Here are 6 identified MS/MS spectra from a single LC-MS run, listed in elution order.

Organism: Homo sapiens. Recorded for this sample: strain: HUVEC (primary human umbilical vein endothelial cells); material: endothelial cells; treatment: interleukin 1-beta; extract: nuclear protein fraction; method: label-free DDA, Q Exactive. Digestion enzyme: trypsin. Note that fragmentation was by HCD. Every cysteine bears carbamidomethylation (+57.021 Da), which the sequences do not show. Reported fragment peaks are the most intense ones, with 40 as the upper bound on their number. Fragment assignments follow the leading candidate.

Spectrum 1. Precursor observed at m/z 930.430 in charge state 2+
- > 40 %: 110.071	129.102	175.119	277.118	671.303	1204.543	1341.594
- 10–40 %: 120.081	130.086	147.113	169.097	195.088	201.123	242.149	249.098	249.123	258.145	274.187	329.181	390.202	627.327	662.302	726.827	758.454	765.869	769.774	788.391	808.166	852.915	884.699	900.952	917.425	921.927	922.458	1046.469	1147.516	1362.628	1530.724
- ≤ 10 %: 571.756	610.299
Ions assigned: 110.07 = immonium H; 120.08 = immonium F; 175.12 = y1; 195.09 = HG internal; 249.12 = a2; 274.19 = y2; 277.12 = b2; 390.20 = b3; 662.30 = y11-H2O++; 671.30 = y11++; 726.83 = y12-NH3++; 788.39 = y6; 917.43 = y7; 1046.47 = y8; 1147.52 = y9; 1204.54 = y10; 1341.59 = y11
Peptide call: FELQHGTEEQQEEVR picked at isotope +1 (confidence 0.85)
Chemical formula: C78H119N23O30
Order taken from the database: F1-E2, Q10-E13
Likely interfering peptide: AGLSPANCQSDRVNLEK (2+), giving 147.11 = y1; 242.15 = b3; 329.18 = b4; 758.45 = y6; 1530.72 = y13

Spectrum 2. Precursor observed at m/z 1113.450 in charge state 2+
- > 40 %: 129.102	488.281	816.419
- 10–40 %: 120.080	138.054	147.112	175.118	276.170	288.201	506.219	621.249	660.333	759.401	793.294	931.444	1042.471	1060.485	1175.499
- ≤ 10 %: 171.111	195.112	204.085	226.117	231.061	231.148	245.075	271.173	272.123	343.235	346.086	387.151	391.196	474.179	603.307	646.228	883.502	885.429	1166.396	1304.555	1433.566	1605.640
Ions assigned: 120.08 = immonium F; 175.12 = y1; 231.06 = DD internal; 245.08 = DE internal; 271.17 = y2-NH3; 272.12 = N(deam)GV internal; 276.17 = b2; 288.20 = y2; 346.09 = DDD internal; 391.20 = b3; 474.18 = KDDD internal; 488.28 = y4; 506.22 = b4; 603.31 = y5; 621.25 = b5; 660.33 = y6; 759.40 = y7; 793.29 = b7; 816.42 = y8; 931.44 = y9; 1042.47 = y10-H2O; 1060.49 = y10; 1166.40 = b10; 1304.56 = y12; 1605.64 = y15
Peptide call: FKDDDGDEEDEN(deam)GVGDAELR (confidence 0.99)
Chemical formula: C89H132N24O43
Order taken from the database: F1-K2, G6-D7, E9-D10, A17-E18

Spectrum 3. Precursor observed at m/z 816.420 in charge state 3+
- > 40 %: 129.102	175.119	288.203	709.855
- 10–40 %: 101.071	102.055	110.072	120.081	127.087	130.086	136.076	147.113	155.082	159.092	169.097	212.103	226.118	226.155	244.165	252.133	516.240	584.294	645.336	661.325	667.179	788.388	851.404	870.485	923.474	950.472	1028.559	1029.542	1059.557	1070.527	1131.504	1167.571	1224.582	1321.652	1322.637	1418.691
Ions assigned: 101.07 = immonium Q; 175.12 = y1; 252.13 = PPG internal; 288.20 = y2; 584.29 = y11++; 661.33 = y13++; 709.86 = y14++; 788.39 = y7; 1028.56 = b11; 1070.53 = y10; 1167.57 = y11; 1224.58 = y12; 1321.65 = y13; 1418.69 = y14
Peptide call: GTPKPPGPPAQPPGPPNASSNPDLR picked at isotope +1 (confidence 0.85)
Chemical formula: C107H168N32O34
Order taken from the database: G1-Q11, P16-A18, S19-D23

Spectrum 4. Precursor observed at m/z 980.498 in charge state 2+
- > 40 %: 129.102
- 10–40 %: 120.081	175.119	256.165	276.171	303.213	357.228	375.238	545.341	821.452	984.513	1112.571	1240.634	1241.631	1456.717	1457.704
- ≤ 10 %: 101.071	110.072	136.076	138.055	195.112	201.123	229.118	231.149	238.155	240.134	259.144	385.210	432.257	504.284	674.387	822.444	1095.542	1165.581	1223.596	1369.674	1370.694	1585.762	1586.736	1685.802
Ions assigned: 101.07 = immonium Q; 120.08 = immonium F; 136.08 = immonium Y; 175.12 = y1; 201.12 = VE-CO internal; 229.12 = VE internal; 259.14 = b2-NH3; 276.17 = b2; 303.21 = y2; 357.23 = b3-H2O; 375.24 = b3; 432.26 = y3; 504.28 = b4; 545.34 = y4; 674.39 = y5; 821.45 = y6; 984.51 = y7; 1095.54 = y8-NH3; 1112.57 = y8; 1223.60 = y9-NH3; 1240.63 = y9; 1241.63 = y9 13C; 1369.67 = y10; 1456.72 = y11; 1585.76 = y12
Peptide call: FKVESEQQYFEIEKR (confidence 0.99)
Chemical formula: C89H134N22O28
Order taken from the database: F1-K2

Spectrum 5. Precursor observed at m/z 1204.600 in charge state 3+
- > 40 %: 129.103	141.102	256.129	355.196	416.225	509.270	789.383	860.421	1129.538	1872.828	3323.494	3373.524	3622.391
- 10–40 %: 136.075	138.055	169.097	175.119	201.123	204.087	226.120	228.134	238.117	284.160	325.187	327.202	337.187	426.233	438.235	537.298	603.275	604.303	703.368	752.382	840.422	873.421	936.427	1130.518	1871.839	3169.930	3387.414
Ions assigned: 141.10 = a2; 169.10 = b2; 175.12 = y1; 201.12 = TV internal; 228.13 = a3; 238.12 = b3-H2O; 256.13 = b3; 284.16 = PSV internal; 327.20 = a4; 337.19 = b4-H2O; 355.20 = b4; 416.23 = y4; 426.23 = b5; 509.27 = b6-H2O; 604.30 = y6; 703.37 = y7; 840.42 = y8; 936.43 = y18++; 1129.54 = y11; 1871.84 = y18; 1872.83 = y18 13C
Peptide call: APSVATVGSICDLNLKIPEINSSDMSAHVTSPSGR picked at isotope +1 (confidence 0.85); or APSVATVGSICDLN(deam)LKIPEINSSDMSAHVTSPSGR (confidence 0.05)
The extra dalton could be deamidation or an isotope peak.
Chemical formula: C151H252N44O54S2
Order taken from the database: A1-P2, T6-I17, P18-D24, M25-A27, T30-S31, P32-G34

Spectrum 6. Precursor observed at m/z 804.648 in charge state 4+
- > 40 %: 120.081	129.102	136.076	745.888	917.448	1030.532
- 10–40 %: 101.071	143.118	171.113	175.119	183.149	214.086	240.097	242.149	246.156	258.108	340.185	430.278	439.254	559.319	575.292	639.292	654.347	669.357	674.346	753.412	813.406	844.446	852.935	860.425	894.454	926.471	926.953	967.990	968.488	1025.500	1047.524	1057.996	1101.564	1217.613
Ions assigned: 101.07 = immonium Q; 120.08 = immonium F; 136.08 = immonium Y; 143.12 = LG-CO internal; 171.11 = LG internal; 175.12 = y1; 242.15 = QL internal; 340.19 = PLE internal; 439.25 = PLEV internal; 654.35 = b6; 745.89 = y13++; 753.41 = b7; 852.94 = y15++; 917.45 = y16-H2O++; 1047.52 = y9-NH3; 1217.61 = b11
Peptide call: DAKPLEVYSVDFM(ox)VDNAQLGFLVSDRDR (confidence 0.90)
Chemical formula: C141H219N37O47S
Order taken from the database: D1-E6, Y8-D11, F12-M13, V14-D15, N16-D27